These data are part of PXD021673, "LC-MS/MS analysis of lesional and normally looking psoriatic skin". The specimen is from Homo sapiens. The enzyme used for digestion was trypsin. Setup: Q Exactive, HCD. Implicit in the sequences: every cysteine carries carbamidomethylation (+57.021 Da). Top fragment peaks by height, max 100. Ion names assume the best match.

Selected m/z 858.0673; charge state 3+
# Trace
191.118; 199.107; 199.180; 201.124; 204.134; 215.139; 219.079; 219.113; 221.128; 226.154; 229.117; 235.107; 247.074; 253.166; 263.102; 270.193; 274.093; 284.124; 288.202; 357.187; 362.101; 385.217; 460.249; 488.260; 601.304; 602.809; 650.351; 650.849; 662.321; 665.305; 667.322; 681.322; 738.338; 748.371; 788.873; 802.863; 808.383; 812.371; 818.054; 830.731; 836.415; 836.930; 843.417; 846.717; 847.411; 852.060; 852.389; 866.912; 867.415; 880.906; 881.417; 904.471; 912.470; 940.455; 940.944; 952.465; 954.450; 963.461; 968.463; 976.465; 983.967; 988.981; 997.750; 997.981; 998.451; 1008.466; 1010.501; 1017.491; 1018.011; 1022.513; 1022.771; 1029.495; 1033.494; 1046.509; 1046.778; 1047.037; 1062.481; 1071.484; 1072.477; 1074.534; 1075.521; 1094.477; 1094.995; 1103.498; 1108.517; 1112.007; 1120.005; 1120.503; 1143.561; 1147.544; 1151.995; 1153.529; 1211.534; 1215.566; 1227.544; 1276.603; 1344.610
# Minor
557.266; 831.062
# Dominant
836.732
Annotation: 665.31: y_5, 812.37: y_6, 968.46: y_8, 1211.53: y_10, 1008.47: y_15 2+, 1094.48: y_17 2+, 1152.00: y_18 2+, 270.19: b_2, 385.22: b_3, 557.27: b_5, 357.19: b_6 2+, 1046.51: b_8, 681.32: b_10 2+, 738.34: b_11 2+, 802.86: b_12 2+, 880.91: b_14 2+, 954.45: b_15 2+, 1071.48: b_17 2+, 601.30: y_5-CH4SO, 748.37: y_6-CH4SO, 1147.54: y_10-CH4SO, 976.47: y_15-CH4SO 2+, 1120.01: y_18-CH4SO 2+, 253.17: b_2-NH3, 843.42: b_7-NH3, 1029.50: b_8-NH3, 1215.57: b_9-NH3, 1344.61: b_10-NH3, 1062.48: b_17-H2O 2+, 836.73: parent-CH4SO 3+, 852.06: parent-H2O 3+, 852.39: parent-NH3 3+, 1120.50: y_18-CH4SO 2+ 13C
Shortlist: {"LRDGDRFWWENEGVFSM(+15.99)QQR": "99%"}
Modifications: oxidation on M17
Precursor mass error: +3.4 ppm
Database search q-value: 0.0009
Protein match: Myeloperoxidase (MPO, P05164)
Position in protein: 672-691
Precursor neutral mass: 2571.180 Da
Order not shown by the fragments: L1-R2, G4-D5, F7-W8, W9-E10, G13-V14, S16-M17, Q18-R20